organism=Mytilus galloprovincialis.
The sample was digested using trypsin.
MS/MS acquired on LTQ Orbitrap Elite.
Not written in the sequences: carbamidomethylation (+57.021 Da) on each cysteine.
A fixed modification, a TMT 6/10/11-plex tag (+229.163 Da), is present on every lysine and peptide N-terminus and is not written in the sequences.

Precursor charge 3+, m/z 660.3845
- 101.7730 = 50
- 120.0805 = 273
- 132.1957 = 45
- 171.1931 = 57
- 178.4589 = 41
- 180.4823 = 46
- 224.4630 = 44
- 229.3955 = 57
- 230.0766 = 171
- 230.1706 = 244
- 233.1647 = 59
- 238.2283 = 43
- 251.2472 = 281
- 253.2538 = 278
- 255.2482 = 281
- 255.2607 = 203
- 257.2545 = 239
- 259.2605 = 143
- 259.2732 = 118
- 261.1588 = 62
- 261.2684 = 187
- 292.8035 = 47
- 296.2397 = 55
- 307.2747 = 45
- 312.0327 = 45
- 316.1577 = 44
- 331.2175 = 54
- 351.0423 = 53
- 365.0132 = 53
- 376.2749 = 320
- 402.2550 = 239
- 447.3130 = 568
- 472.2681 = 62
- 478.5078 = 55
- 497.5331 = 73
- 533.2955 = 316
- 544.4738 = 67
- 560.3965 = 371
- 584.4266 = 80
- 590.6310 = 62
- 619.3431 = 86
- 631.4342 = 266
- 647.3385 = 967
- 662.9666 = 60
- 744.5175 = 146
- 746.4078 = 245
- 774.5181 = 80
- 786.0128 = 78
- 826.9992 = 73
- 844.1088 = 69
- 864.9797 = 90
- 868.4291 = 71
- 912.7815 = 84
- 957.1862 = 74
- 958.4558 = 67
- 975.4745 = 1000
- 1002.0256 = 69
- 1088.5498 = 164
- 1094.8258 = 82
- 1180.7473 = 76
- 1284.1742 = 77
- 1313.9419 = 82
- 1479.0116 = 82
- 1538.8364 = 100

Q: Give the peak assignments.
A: b7 975.4745, b4 647.3385, y2 447.3130, y3 560.3965, y1 376.2749, b3 533.2955, imm(F) 120.0805, y4 631.4342, b5 746.4078, intact tag 230.1706, b2 402.2550, internal ND 230.0766, y5 744.5175, a4 619.3431, b7-NH3 958.4558, internal IF 261.1588, internal IF-CO 233.1647, b1 331.2175

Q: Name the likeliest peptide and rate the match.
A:
  TAMNVNDIFLAIAK (99%)